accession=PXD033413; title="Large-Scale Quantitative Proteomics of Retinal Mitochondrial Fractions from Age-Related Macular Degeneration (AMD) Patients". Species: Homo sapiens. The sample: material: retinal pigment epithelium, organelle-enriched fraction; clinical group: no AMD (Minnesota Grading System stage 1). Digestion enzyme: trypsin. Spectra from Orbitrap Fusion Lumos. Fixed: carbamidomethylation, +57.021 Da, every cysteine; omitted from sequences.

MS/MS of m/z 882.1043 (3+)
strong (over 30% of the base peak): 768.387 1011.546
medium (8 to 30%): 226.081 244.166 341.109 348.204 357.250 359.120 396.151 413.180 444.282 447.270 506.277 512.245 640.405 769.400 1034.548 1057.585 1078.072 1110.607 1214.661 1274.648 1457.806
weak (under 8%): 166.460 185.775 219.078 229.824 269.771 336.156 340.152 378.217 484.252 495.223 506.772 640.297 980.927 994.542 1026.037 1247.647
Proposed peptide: ENDMSPSNNVVPIHVPPTTENKPK, 90%
Elemental formula: C113H182N32O39S
Precursor error: -2.0 ppm
Intensity explained: 56%
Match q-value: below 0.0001
Observed mass: 2643.291 Da
Peak assignments:
219.08  internal MS
226.08  b2-H2O
244.17  y2
341.11  b3-H2O
348.20  internal PIH
359.12  b3
447.27  internal VPIH
506.28  y9++
512.25  internal PSNNV
1011.55  y9
1026.04  y19-NH3++
1034.55  y19++
1078.07  y20++
1110.61  y10
1457.81  y13